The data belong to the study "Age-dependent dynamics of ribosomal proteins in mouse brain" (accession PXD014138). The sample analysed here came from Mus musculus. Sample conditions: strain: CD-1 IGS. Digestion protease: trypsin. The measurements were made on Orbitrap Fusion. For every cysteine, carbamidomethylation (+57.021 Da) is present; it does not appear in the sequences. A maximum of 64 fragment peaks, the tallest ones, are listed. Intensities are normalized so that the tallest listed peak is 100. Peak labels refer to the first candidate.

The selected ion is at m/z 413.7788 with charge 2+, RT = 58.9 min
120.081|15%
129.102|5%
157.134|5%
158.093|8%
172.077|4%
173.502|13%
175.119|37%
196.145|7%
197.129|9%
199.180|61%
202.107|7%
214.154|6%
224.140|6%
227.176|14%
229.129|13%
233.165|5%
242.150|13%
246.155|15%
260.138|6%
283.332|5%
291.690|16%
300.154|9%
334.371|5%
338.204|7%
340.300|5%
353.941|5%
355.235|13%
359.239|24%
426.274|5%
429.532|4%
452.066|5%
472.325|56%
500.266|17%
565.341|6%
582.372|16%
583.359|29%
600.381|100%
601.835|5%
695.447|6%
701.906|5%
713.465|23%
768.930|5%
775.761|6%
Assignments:
* 175.119 = y1 +R
* 246.155 = y2 +A
* 359.239 = y3 +L
* 472.325 = y4 +L
* 600.381 = y5 +Q
* 713.465 = y6 +L
* 227.176 = b2 +LL
* 355.235 = b3 +Q
* 158.093 = y1-17
* 229.129 = y2-17
* 583.359 = y5-17
* 338.204 = b3-17
* 199.180 = a2
* 214.154 = internal LQ-28
* 242.150 = internal LQ
* 426.274 = internal QLLA
First choice: LLQLLAR [very strong]
Modified residues: none | Bond coverage: 6 of 6 | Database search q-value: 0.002 | Protein: Small ribosomal subunit protein mS34 (Mrps34, Q9JIK9) | Order taken from the database: none